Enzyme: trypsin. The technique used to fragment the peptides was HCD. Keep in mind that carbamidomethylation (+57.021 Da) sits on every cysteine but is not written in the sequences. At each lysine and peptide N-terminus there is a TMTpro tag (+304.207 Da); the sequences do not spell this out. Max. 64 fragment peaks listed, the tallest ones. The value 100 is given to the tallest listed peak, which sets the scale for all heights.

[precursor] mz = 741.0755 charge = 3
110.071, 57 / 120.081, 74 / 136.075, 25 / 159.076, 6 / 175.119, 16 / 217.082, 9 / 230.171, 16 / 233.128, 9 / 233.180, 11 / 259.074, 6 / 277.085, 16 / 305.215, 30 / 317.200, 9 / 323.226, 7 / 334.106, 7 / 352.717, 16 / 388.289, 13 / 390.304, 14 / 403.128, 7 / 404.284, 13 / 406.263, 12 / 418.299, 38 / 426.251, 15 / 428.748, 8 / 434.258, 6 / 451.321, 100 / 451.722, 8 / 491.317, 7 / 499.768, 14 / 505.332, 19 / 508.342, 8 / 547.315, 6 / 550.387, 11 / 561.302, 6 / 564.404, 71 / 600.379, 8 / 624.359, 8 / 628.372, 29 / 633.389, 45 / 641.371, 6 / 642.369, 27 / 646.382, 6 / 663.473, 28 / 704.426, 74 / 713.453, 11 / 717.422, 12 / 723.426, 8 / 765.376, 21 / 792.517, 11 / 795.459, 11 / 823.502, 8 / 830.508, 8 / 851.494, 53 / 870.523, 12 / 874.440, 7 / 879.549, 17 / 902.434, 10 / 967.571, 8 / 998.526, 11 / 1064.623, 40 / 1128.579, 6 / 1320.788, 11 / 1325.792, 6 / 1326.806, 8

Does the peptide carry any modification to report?
Yes. Modification list: oxidation on M6.

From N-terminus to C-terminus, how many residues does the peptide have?
Length: 15 residues.

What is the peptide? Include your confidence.
TVQAFM[Oxidation]EGSASEVLK (confidence 99%)

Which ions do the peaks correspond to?
y1 (451.321), y2 (564.404), y3 (663.473), y4 (792.517), y5 (879.549), b1 (406.263), b2 (505.332), b3 (633.389), b4 (704.426), b5 (851.494), b6 (998.526), a5 (823.502), internal SA (159.076), internal SE (217.082), internal M[Oxidation]E-H2O (259.074), internal M[Oxidation]E (277.085), internal M[Oxidation]EG (334.106), imm F (120.081), intact tag (305.215)

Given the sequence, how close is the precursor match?
Theoretical m/z = 741.0725, thus error = +4.0 ppm.